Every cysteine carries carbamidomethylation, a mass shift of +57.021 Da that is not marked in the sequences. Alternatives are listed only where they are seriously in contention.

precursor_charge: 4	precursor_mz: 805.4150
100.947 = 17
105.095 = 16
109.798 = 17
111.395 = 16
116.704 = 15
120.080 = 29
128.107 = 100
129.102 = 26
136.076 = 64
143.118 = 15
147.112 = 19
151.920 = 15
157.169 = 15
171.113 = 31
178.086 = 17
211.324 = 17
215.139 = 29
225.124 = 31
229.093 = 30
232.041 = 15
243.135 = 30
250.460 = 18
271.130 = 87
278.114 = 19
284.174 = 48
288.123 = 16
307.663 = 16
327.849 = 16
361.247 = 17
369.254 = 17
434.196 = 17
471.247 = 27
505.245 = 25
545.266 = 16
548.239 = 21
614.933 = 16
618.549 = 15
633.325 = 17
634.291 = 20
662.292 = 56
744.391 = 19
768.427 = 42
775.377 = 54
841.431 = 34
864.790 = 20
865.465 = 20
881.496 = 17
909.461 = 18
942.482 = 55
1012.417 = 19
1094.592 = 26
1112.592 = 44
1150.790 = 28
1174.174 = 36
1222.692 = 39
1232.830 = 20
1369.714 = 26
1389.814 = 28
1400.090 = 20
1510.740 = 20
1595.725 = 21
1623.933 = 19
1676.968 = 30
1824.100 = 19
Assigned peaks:
a1 128.11
b2 271.13
Y immonium 136.08
b5 662.29
y18-NH3++ 942.48
b6 775.38
y2 284.17
a2 243.14
F immonium 120.08
y13 1369.71
y1-H2O 129.10
int. YNNI 505.25
b4 548.24
a5 634.29
y1 147.11
b3 434.20
Top candidate: [+42.0106]-LDYNNIPTVVFSHPPIGTVGLTEDEAIHK
Conf.: 90%
Modifications: acetylation on the N-terminus | Formula: C146H224N36O46 | Theoretical neutral mass: 3217.6295 Da | Precursor error: +0.4 ppm | Protein match: Glutathione reductase, mitochondrial (GSR, P00390) | Protein's organism: Homo sapiens | Precursor neutral mass: 3217.631 Da | Order not fixed by the main ion series: L1-D2, P7-I16, G17-I27

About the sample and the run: Organism of origin: Homo sapiens. The proteins underwent trypsin digestion. The fragmentation method was HCD.